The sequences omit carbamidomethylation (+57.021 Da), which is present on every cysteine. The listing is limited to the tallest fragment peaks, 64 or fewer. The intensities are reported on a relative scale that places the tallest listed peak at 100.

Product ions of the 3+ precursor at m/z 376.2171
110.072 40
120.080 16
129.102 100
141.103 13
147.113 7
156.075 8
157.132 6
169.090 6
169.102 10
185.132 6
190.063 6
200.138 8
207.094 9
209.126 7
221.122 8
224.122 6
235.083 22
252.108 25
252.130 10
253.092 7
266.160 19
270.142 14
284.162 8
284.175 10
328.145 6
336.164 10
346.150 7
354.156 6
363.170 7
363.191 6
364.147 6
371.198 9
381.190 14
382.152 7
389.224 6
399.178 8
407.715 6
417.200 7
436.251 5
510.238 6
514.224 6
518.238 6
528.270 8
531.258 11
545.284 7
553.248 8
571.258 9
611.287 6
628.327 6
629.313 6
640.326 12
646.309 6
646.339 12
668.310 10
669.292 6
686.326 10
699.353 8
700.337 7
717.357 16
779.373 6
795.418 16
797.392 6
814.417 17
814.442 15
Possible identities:
1) LAKPATFNHK - 99%
Molecular formula: C52H83N15O13
Theoretical neutral mass: 1125.6295 Da
Precursor mass error: -0.0 ppm
Explained intensity: 48%
Cleavages seen: 7 of 9
Source protein: Probable inactive serine protease 37 (Prss37, Q9DAA4)
Protein positions: 105-114
Taxon: Mus musculus
Order taken from the database: L1-A2, F7-N8
Peak identities: 147.113 [y(1)], 284.175 [y(2)], 545.284 [y(4)], 646.339 [y(5)], 717.357 [y(6)], 814.417 [y(7)], 407.715 [y(7)^2+], 185.132 [b(2)], 129.102 [y(1)-H2O], 266.160 [y(2)-H2O], 381.190 [y(3)-NH3], 628.327 [y(5)-H2O], 629.313 [y(5)-NH3], 699.353 [y(6)-H2O], 700.337 [y(6)-NH3], 797.392 [y(7)-NH3], 157.132 [a(2)], 363.170 [TFN internal], 399.178 [FNH internal], 531.258 [PATFN internal], 110.072 [imm H], 120.080 [imm F]

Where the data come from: Material from Mus musculus was analysed. The study seeks interaction partners of the testis serine protease PRSS37. GFP immunoprecipitations from testis lysates of PRSS37-EGFP knock-in heterozygous mice (three) were compared with those from pAcr-EGFP transgenic mice (three), which served as negative controls for nonspecific binding to anti-GFP beads. The sample: material: testis; genotype: PRSS37-EGFP knock-in heterozygous; extract: anti-GFP immunoprecipitation. The proteins were cleaved with trypsin. Which instrument? TripleTOF 5600.